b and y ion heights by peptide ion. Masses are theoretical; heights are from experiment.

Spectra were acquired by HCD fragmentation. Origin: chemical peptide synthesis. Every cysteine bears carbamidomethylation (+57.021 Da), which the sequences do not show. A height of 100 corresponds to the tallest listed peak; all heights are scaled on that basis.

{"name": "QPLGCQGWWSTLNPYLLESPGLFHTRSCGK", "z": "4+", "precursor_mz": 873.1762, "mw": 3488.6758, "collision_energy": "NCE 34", "peakList": [[147.113, 17, "y1+"], [204.134, 8, "y2+"], [226.119, 14, "b2+"], [339.203, 11, "b3+"], [364.165, 5, "y3+"], [396.224, 24, "b4+"], [423.206, 10, "y7++"], [451.197, 8, "y4+"], [556.255, 15, "b5+"], [607.298, 15, "y5+"], [630.319, 95, "y11++"], [654.668, 11, "y17+++"], [673.835, 55, "y12++"], [684.313, 11, "b6+"], [708.346, 25, "y6+"], [730.377, 10, "y19+++"], [738.357, 35, "y13++"], [741.335, 36, "b7+"], [794.899, 68, "y14++"], [845.405, 47, "y7+"], [851.441, 66, "y15++"], [927.414, 77, "b8+"], [932.972, 25, "y16++"], [981.499, 94, "y17++"], [992.473, 40, "y8+"], [1038.520, 25, "y18++"], [1105.557, 10, "y9+"], [1162.579, 21, "y10+"], [1259.631, 100, "y11+"], [1346.663, 61, "y12+"], [1475.706, 39, "y13+"], [1588.790, 30, "y14+"]]}

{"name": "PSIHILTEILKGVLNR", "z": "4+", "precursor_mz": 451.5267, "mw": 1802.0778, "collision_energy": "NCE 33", "peakList": [[218.121, 15, "b4++"], [274.663, 17, "b5++"], [343.719, 11, "y6++"], [402.246, 16, "y3+"], [435.235, 38, "b4+"], [446.250, 25, "b8++"], [502.644, 16, "y13+++"], [521.324, 18, "y9++"], [548.319, 14, "b5+"], [558.336, 100, "y5+"], [559.334, 30, "b10++"], [571.848, 29, "y10++"], [628.390, 39, "y11++"], [686.431, 38, "y6+"], [799.515, 19, "y7+"], [891.493, 15, "b8+"]]}

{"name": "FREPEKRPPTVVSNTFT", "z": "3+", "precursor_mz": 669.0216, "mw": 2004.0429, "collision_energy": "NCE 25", "peakList": [[120.066, 63, "y1+"], [267.134, 81, "y2+"], [619.836, 5, "b10++"], [659.315, 20, "b5+"], [718.904, 72, "b12++"], [762.420, 39, "b13++"], [819.442, 51, "b14++"], [869.965, 100, "b15++"], [943.500, 32, "b16++"], [943.511, 32, "b7+"]]}

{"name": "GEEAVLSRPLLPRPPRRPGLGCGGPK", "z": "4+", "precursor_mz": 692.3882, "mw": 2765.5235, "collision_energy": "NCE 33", "peakList": [[147.113, 12, "y1+"], [187.071, 100, "b2+"], [244.166, 50, "y2+"], [301.187, 7, "y3+"], [316.114, 30, "b3+"], [387.151, 33, "b4+"], [486.219, 7, "b5+"], [499.764, 11, "y10++"], [631.859, 17, "b12++"], [642.372, 50, "y18+++"], [642.378, 50, "b17+++"], [674.867, 21, "y13++"], [686.336, 9, "b7+"], [709.909, 30, "b13++"], [723.416, 21, "y20+++"], [761.111, 41, "y21+++"], [794.134, 36, "y22+++"], [817.813, 59, "y23+++"], [822.789, 8, "b23+++"], [841.796, 65, "b24+++"], [842.437, 74, "b8+"], [860.827, 73, "y24+++"], [963.054, 8, "y18++"], [963.063, 8, "b17++"]]}

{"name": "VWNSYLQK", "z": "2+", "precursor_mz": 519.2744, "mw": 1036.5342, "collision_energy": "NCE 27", "peakList": [[147.113, 4, "y1+"], [275.171, 6, "y2+"], [286.155, 30, "b2+"], [388.255, 5, "y3+"], [400.198, 3, "b3+"], [469.740, 9, "y7++"], [487.230, 1, "b4+"], [551.319, 5, "y4+"], [638.351, 17, "y5+"], [650.293, 1, "b5+"], [752.394, 100, "y6+"], [763.377, 2, "b6+"], [891.436, 1, "b7+"], [938.473, 28, "y7+"]]}

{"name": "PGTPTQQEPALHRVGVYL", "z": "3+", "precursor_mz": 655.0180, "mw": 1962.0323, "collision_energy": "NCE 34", "peakList": [[132.102, 25, "y1+"], [155.081, 82, "b2+"], [256.129, 49, "b3+"], [295.165, 21, "y2+"], [422.245, 6, "y7++"], [454.230, 9, "b5+"], [562.832, 15, "y10++"], [582.288, 11, "b6+"], [706.425, 23, "y6+"], [710.347, 8, "b7+"], [755.412, 3, "y13++"], [785.410, 7, "b15++"], [805.936, 4, "y14++"], [834.944, 5, "b16++"], [839.389, 10, "b8+"], [843.484, 46, "y7+"], [854.462, 20, "y15++"], [916.476, 3, "b17++"], [956.568, 20, "y8+"], [1007.479, 4, "b10+"], [1027.605, 15, "y9+"], [1124.657, 100, "y10+"], [1253.700, 14, "y11+"], [1381.759, 10, "y12+"], [1509.817, 3, "y13+"]]}

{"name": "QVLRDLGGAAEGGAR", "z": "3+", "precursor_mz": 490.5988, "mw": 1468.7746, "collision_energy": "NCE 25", "peakList": [[175.119, 3, "y1+"], [228.134, 8, "b2+"], [245.124, 2, "y5++"], [280.643, 16, "y6++"], [303.178, 14, "y3+"], [316.162, 7, "y7++"], [344.672, 2, "y8++"], [360.199, 100, "y4+"], [373.183, 2, "y9++"], [391.730, 3, "b7++"], [420.240, 9, "b8++"], [455.759, 14, "b9++"], [489.242, 91, "y5+"], [555.799, 2, "b11++"], [560.279, 83, "y6+"], [565.289, 9, "y12++"], [612.346, 3, "b5+"], [621.831, 95, "y13++"], [631.316, 10, "y7+"], [671.365, 15, "y14++"], [688.337, 13, "y8+"], [725.430, 3, "b6+"], [745.359, 27, "y9+"], [782.452, 8, "b7+"], [839.473, 14, "b8+"], [858.443, 5, "y10+"], [910.510, 16, "b9+"], [981.548, 5, "b10+"]]}

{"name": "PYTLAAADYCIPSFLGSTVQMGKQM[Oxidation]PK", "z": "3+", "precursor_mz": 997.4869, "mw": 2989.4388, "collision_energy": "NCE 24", "peakList": [[244.166, 11, "y2+"], [261.123, 35, "b2+"], [362.171, 54, "b3+"], [475.255, 33, "b4+"], [546.292, 63, "b5+"], [617.329, 51, "b6+"], [654.326, 14, "y12++"], [688.366, 35, "b7+"], [704.376, 12, "y6+"], [803.393, 33, "b8+"], [876.445, 74, "y16++"], [932.987, 31, "y17++"], [966.457, 29, "b9+"], [1013.002, 50, "y18++"], [1094.534, 58, "y19++"], [1152.047, 70, "y20++"], [1187.566, 90, "y21++"], [1223.084, 100, "y22++"], [1239.571, 24, "b11+"], [1258.603, 63, "y23++"], [1307.645, 17, "y12+"], [1315.145, 16, "y24++"], [1365.669, 30, "y25++"]]}

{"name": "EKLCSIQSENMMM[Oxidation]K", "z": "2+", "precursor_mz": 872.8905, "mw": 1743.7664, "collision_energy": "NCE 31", "peakList": [[147.113, 26, "y1+"], [258.145, 34, "b2+"], [294.148, 25, "y2+"], [371.229, 92, "b3+"], [425.189, 29, "y3+"], [531.260, 28, "b4+"], [556.229, 24, "y4+"], [731.376, 21, "b6+"], [886.347, 100, "y7+"], [1014.405, 97, "y8+"], [1127.489, 20, "y9+"], [1214.521, 60, "y10+"], [1374.552, 28, "y11+"]]}